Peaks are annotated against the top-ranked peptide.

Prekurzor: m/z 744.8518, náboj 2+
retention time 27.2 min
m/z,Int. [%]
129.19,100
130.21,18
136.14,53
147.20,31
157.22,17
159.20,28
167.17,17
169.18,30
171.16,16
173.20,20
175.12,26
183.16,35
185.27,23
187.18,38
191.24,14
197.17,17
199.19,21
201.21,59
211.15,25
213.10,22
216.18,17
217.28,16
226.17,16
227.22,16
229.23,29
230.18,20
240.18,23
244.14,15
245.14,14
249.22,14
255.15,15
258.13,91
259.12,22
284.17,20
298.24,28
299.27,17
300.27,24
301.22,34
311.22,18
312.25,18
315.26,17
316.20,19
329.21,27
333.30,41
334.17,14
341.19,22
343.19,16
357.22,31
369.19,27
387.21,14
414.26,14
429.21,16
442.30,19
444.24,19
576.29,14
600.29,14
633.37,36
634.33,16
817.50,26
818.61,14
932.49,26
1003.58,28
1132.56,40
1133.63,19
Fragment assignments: y1 (147.20), y2 (333.30), y4 (576.29), y5 (633.37), y7 (817.50), y8 (932.49), y9 (1003.58), y10 (1132.56), b3 (258.13), b4 (357.22), y2-H2O (315.26), y2-NH3 (316.20), b3-H2O (240.18), a4 (329.21), b2 or y1-H2O (129.19), W immonium (159.20), y5 M+1 (634.33), y7 M+1 (818.61), y10 M+1 (1133.63)
Top hit: GAEVEADALGNEWK (99%)
Modified residues: none
Chemical formula: C64H97N17O24
Calculated monoisotopic mass: 1487.6892 Da
Precursor mass error: -0.1 ppm
Backbone bonds with an ion: 9 of 13
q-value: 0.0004
Neutral mass: 1487.689 Da
Peptide ends: one end was not made by the enzyme
Residues whose order the peaks leave open: G1-E3, A8-L9, N11-E12

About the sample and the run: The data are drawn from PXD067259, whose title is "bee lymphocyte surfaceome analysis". Sample source (organism): Apis mellifera. Experimental condition: material: hemocytes; extract: cell-surface tryptic shaving peptides. Cleavage enzyme: trypsin. Spectra were acquired by HCD fragmentation; the instrument was Orbitrap Exploris 240. Low-resolution MS/MS; allow 0.5 m/z on fragment masses.